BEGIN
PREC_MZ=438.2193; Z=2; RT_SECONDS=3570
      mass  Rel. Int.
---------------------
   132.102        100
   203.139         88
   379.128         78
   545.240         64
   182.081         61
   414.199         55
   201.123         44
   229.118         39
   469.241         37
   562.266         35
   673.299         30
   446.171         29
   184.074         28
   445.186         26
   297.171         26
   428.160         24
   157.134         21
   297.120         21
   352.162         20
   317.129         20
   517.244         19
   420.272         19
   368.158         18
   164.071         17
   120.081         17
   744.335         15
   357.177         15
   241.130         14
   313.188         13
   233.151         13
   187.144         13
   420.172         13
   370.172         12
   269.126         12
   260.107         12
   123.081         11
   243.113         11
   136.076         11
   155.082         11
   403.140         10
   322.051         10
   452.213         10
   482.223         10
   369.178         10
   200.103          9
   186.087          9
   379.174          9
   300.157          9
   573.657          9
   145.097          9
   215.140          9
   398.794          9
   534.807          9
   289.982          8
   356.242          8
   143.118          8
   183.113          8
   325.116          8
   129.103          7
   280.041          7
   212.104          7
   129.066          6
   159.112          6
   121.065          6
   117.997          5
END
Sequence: VEAGGMQAL (99%)
Formula: C36H62N10O13S | Monoisotopic mass: 874.4219 Da | Precursor error: +2.5 ppm | Share of listed intensity explained: 39% | Cleavages seen: 7 of 8 | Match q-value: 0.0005 | Measured neutral mass: 874.424 Da | Order not shown by the fragments: V1-E2
Peak assignments:
* 132.102 = y1
* 186.087 = internal AGG
* 201.123 = a2
* 203.139 = y2
* 229.118 = b2
* 300.157 = b3
* 313.188 = y3-H2O
* 317.129 = internal GMQ
* 357.177 = b4
* 414.199 = b5
* 517.244 = a6
* 545.240 = b6
* 673.299 = b7
* 744.335 = b8

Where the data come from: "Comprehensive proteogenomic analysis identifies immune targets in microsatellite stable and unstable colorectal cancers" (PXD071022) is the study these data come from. The sample is from Homo sapiens. Experimental condition: material: primary tumor tissue (colon); clinical group: colorectal adenocarcinoma; extract: HLA class I peptides (W6/32 immunoprecipitation). Undigested sample; no protease applied. The mass spectrometer was Orbitrap Ascend.